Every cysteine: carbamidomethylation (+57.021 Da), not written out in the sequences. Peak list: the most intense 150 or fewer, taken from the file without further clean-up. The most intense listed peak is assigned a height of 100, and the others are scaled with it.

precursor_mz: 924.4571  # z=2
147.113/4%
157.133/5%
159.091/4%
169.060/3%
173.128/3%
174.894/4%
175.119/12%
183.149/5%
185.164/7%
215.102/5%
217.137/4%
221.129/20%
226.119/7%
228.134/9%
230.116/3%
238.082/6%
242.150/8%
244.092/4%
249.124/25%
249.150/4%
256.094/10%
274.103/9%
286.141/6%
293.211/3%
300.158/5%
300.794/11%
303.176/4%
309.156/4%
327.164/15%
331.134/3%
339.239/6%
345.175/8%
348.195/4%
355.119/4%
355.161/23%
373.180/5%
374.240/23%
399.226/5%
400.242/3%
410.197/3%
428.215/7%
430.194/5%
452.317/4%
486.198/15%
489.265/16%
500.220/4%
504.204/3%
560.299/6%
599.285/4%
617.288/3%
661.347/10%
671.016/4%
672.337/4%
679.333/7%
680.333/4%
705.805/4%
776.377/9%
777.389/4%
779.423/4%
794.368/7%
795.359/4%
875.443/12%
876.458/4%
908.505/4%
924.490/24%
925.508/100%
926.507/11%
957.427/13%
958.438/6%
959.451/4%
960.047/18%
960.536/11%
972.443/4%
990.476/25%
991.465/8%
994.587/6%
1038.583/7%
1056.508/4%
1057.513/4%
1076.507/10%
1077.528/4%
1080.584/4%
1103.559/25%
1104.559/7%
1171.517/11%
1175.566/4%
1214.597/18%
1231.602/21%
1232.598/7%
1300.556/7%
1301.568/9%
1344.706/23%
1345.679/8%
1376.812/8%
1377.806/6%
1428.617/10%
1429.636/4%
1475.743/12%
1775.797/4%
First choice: EGSVMLQIDVDTAN[+0.9840]GGLK (confidence 99%)
Formula: C77H130N20O30S
Intensity explained: 34%
Backbone bonds with an ion: 13 of 17
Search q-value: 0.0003
Residues whose order the peaks leave open: E1-S3, G15-L17
Peaks accounted for:
- 147.113: y1
- 169.060: b2-H2O
- 228.134: int. GGL
- 244.092: int. AN[+0.9840]G
- 256.094: b3-H2O
- 274.103: b3
- 355.161: b4-H2O
- 374.240: y4
- 486.198: b5-H2O
- 489.265: y5
- 504.204: b5
- 560.299: y6
- 599.285: b6-H2O
- 617.288: b6
- 661.347: y7
- 776.377: y8
- 875.443: y9
- 972.443: y10-H2O
- 990.476: y10
- 1103.559: y11
- 1104.559: y11 13C
- 1214.597: y12-NH3
- 1231.602: y12
- 1232.598: y12 13C
- 1344.706: y13
- 1475.743: y14

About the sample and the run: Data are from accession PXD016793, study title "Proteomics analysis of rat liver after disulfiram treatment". Sample origin: Rattus norvegicus. Recorded for this sample: strain: Sprague-Dawley; material: liver; treatment: none (standard diet alone); dose: 0 mg/kg body weight; medium: standard diet; time: 12 weeks. The digesting enzyme was trypsin. MS instrument: Q Exactive | fragmentation: HCD.